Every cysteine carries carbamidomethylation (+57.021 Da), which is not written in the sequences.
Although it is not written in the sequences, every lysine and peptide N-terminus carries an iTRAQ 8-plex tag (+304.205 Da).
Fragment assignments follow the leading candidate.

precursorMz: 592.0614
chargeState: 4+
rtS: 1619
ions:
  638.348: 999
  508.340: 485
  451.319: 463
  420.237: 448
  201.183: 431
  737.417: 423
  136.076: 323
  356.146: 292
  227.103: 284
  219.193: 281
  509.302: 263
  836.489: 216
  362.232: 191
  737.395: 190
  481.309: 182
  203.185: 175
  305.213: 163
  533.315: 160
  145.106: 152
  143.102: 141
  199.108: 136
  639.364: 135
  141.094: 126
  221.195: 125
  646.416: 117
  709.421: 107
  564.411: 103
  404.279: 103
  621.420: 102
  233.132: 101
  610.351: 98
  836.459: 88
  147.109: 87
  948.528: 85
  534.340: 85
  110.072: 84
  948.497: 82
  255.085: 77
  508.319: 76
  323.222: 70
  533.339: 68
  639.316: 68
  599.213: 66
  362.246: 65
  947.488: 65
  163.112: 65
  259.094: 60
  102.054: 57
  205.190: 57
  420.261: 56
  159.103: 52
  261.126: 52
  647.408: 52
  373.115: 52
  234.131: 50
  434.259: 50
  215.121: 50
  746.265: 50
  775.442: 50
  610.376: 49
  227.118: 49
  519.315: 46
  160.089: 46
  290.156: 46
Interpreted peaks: 451.319 y1 +K | 508.340 y2 +G | 621.420 y3 +I | 362.232 b1 +G | 509.302 b2 +F | 638.348 b3 +E | 737.417 b4 +V | 836.489 b5 +V | 481.309 a2 | 610.351 a3 | 709.421 a4 | 356.146 int(PEE) | 746.265 int(PEECTE) | 102.054 imm. E | 136.076 imm. Y | 305.213 whole tag
Putative peptide: GFEVVPEECTEYIGK
Chance of being right: 99%
Elemental formula: C92[13C]14H165N23[15N]2O33S | Calculated monoisotopic mass: 2364.2133 Da | Precursor mass error: +1.4 ppm | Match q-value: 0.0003 | Precursor neutral mass: 2364.216 Da | Order not fixed by the main ion series: P6-Y12

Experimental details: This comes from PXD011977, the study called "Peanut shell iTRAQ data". The sample originates from Arachis hypogaea. Sample details: run type: fraction series; material: shell; extract: high-pH reversed-phase peptide fraction; itraq channels: mixed treatment conditions. Proteins were digested with trypsin. MS/MS acquired on TripleTOF 5600.